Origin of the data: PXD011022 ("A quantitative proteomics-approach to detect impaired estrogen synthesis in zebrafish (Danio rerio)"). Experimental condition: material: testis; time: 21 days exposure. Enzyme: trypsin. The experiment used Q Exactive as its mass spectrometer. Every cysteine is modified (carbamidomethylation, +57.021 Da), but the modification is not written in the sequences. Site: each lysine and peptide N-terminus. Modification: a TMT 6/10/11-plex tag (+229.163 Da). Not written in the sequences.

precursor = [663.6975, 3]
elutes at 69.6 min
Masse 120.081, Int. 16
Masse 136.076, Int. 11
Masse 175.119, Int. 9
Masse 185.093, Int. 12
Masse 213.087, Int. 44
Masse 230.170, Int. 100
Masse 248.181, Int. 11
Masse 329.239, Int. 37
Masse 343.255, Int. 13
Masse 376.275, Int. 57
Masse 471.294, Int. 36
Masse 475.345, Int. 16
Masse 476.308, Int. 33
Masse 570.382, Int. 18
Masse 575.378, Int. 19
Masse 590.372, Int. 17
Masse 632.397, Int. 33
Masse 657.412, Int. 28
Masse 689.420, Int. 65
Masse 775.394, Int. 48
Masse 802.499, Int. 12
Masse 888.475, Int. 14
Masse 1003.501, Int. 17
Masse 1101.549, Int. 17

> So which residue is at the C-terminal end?
The residue is arginine (R).

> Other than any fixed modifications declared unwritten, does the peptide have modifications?
No, there is none to report.

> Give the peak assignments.
F immonium = 120.08, y1 = 175.12, internal-SP = 185.09, internal-PD = 213.09, intact tag = 230.17, b1 = 329.24, b2 = 476.31, b3 = 575.38, b4 = 632.40, b5 = 689.42, y6 = 775.39, b6 = 802.50, y7 = 888.48, y8 = 1003.50

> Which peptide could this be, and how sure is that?
VFVGGLSPDITEEQLR (high, 99%)

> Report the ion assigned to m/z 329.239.
That's b1 at m/z 329.239, in other words the first residue (V), charge 1+.

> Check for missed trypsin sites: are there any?
Zero.